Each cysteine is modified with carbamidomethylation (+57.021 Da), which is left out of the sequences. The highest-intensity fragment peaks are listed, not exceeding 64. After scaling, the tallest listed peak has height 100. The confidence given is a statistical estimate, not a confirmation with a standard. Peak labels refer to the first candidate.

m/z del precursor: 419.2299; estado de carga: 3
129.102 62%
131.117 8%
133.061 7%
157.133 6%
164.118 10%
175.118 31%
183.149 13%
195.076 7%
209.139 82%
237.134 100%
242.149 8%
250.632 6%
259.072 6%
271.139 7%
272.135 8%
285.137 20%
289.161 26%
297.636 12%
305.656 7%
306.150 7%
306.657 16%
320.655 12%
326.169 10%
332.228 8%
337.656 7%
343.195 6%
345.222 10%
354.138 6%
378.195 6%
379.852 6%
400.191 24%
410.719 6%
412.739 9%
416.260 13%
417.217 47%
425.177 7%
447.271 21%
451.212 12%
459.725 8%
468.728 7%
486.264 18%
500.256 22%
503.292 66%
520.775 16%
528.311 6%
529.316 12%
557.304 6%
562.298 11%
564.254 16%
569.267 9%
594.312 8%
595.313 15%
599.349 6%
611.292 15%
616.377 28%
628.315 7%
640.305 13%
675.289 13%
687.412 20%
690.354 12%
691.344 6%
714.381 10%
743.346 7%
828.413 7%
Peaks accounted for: 175.12: y1, 345.22: y3, 416.26: y4, 503.29: y5, 616.38: y6, 687.41: y7, 412.74: y8++, 520.78: y10++, 569.27: b5, 285.14: b5++, 640.31: b6, 320.66: b6++, 486.26: y5-NH3, 599.35: y6-NH3, 242.15: int. AAV, 343.20: int. AISA, 354.14: int. TDH, 425.18: int. TDHA
Peptide: SKTDHAISAAVR, probability 0.99
Formula: C52H90N18O18 | Species: Caenorhabditis elegans | Residues whose order the peaks leave open: S1-K2, T3-D4, A10-V11

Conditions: The sample was obtained from Caenorhabditis elegans. Sample conditions: material: embryos; treatment: heat stress (26 °C); extract: GFP-Trap immunoprecipitation. Peptides were produced with trypsin as the protease. The measurements used Orbitrap Exploris 480 as the mass spectrometer and HCD for fragmentation.